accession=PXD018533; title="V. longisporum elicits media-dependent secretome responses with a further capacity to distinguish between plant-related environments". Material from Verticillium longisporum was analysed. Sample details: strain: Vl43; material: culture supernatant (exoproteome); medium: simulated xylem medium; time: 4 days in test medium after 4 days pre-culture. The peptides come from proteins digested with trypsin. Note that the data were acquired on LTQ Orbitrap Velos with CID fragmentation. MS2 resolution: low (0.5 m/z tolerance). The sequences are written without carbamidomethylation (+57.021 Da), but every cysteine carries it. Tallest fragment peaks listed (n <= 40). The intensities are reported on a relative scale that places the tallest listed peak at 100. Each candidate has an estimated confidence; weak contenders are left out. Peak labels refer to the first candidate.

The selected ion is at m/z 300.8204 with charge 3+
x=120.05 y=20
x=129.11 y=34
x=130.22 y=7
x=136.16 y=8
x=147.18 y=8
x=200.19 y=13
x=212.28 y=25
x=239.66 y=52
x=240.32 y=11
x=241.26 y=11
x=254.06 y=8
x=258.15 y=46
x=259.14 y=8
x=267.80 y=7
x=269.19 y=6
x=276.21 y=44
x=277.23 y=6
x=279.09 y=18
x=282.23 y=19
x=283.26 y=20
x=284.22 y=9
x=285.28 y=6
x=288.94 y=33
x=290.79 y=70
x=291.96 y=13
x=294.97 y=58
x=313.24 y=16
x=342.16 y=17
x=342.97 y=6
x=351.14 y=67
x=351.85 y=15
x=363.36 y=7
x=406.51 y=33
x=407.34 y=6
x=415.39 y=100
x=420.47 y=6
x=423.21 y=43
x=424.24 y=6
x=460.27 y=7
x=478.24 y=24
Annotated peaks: Imm-F (120.05) | y_1-18 (129.11) | Imm-Y (136.16) | y_1 (147.18) | b_2 (200.19) | y_3(2+) (212.28) | b_4(2+) (239.66) | y_2-18 (258.15) | y_2 (276.21) | precursor-18(3+) (294.97) | b_5(2+) (313.24) | y_5(2+) (351.14) | b_3 (363.36) | y_6(2+) (415.39) | y_3 (423.21) | y_3 M+1 (424.24) | b_4-18 (460.27) | b_4 (478.24)
Possible sequences:
- AKYDFQ[+0.9840]K	high
Modifications: deamidation on Q6 | Chemical formula: C42H61N9O13 | Monoisotopic mass: 899.4389 Da | Neutral mass: 899.439 Da | Residues whose order the peaks leave open: none